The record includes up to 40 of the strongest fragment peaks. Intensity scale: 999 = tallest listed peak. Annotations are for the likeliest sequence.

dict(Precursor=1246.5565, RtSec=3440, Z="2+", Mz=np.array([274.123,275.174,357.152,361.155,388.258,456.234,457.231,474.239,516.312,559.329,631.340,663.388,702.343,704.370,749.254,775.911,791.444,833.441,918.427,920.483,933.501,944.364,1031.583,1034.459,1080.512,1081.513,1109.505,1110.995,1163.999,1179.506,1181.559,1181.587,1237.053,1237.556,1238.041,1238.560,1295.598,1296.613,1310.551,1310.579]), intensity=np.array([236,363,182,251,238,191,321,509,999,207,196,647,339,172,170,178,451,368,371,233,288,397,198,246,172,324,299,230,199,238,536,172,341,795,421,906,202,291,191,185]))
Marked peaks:
275.174 y2 +QK
388.258 y3 +L
516.312 y5 +GA
663.388 y6 +F
791.444 y8 +GA
920.483 y9 +E
1080.512 y10 +C[+57.0215]
1181.559 y11 +T
1295.598 y12 +N
1109.505 y20(2+)
274.123 b2 +LC[+57.0215]
361.155 b3 +S
474.239 b4 +L
702.343 b6 +LD
918.427 b8 +SE
1310.551 b11 +DYN
456.234 b4-H2O
1237.053 p-H2O(2+)
1237.556 p-NH3(2+)
1081.513 y10 M+1
First choice: LC[+57.0215]SLLDSEDYNTC[+57.0215]EGAFGALQK at M+1
Confidence: moderate
Runners-up: LC[+57.0215]SLLDSEDYN[+0.9840]TC[+57.0215]EGAFGALQK (very weak)
The 1 Da shift has two readings: isotope or deamidation.
Protein's organism: Homo sapiens | Precursor neutral mass: 2491.098 Da (M+1 peak)

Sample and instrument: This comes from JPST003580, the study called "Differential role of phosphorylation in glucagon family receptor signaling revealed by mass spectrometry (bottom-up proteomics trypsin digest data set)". Material from Homo sapiens was analysed. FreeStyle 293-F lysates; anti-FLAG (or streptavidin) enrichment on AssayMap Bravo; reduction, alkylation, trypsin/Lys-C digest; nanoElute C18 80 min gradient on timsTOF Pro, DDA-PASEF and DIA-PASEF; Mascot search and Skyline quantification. Conditions of this sample: strain: FreeStyle 293-F; material: cells; treatment: glucagon (1-29); dose: 1 µM; time: 10 min. Digestion was done with trypsin.